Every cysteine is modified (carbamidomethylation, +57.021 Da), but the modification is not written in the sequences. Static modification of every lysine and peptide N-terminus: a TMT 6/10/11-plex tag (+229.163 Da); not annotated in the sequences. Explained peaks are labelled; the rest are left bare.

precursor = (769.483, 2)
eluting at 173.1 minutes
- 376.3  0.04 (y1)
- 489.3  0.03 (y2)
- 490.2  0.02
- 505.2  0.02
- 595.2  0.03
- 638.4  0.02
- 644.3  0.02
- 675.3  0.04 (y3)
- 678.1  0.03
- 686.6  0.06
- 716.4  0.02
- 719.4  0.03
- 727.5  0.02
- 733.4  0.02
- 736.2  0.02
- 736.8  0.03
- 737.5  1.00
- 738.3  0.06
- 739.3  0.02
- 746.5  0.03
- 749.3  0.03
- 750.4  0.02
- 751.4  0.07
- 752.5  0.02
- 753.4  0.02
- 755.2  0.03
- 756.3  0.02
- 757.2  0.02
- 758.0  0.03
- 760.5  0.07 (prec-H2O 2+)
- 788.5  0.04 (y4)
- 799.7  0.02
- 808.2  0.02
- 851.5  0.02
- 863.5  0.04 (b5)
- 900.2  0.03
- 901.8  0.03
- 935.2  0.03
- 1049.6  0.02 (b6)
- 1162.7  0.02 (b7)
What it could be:
#1 LFM[Oxidation]ILWLK: 0.90
Chemical formula: C71[13C]8H126N12[15N]2O14S | Calculated monoisotopic mass: 1536.9508 Da | Share of listed intensity explained: 14% | Bonds covered: 4 of 7 | Observed mass: 1536.951 Da | Order taken from the database: L1-I4

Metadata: Sample species: Homo sapiens. The sample: material: cells; health: high grade serous ovarian cancer; extract: acetyl-lysine peptide enrichment (acetylome); multiplexed conditions: cell line pairs (platinum-sensitive and resistant), carboplatin 8 h, 24 h or vehicle, plus bridge channel. Proteins were proteolysed with trypsin. Fragment spectra were generated by CID and measured on Orbitrap Fusion. Low-resolution MS/MS; allow 0.5 m/z on fragment masses.